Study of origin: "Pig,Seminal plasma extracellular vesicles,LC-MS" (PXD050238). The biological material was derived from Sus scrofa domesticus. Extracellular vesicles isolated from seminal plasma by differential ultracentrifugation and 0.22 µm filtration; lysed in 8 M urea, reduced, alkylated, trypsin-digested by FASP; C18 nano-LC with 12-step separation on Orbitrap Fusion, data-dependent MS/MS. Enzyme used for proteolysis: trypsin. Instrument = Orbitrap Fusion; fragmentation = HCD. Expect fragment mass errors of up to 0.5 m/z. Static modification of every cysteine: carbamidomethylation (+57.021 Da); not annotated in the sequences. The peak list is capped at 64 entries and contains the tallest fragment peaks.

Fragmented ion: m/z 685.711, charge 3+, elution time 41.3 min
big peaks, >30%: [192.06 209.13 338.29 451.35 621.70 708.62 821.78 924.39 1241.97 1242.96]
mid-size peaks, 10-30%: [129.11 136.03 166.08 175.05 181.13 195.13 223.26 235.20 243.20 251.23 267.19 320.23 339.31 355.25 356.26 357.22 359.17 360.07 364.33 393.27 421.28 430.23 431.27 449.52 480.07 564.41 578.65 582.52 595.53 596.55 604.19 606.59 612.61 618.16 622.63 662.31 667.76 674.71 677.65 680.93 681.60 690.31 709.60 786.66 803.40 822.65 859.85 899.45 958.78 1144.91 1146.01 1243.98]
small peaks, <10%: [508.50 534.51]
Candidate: AHELILHPGEHIISIYGR
Estimated confidence: almost certain
Alternative assignments: n/a
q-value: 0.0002; Residues the ladder does not order: A1-H2, G9-E10, I15-R18
Annotation: y4 at 508.50; y5 at 595.53; y6 at 708.62; y7 at 821.78; y8 at 958.78; y8^2 at 480.07; y10 at 1144.91; y11 at 1241.97; y11^2 at 621.70; y12^2 at 690.31; y14^2 at 803.40; y15^2 at 859.85; y16^2 at 924.39; b2 at 209.13; b3 at 338.29; b4 at 451.35; b5 at 564.41; b6 at 677.65; b11^2 at 618.16; b12^2 at 674.71; b3-H2O at 320.23; a7 at 786.66; y6 iso1 at 709.60; y7 iso1 at 822.65; y10 iso1 at 1146.01; y11 iso1 at 1242.96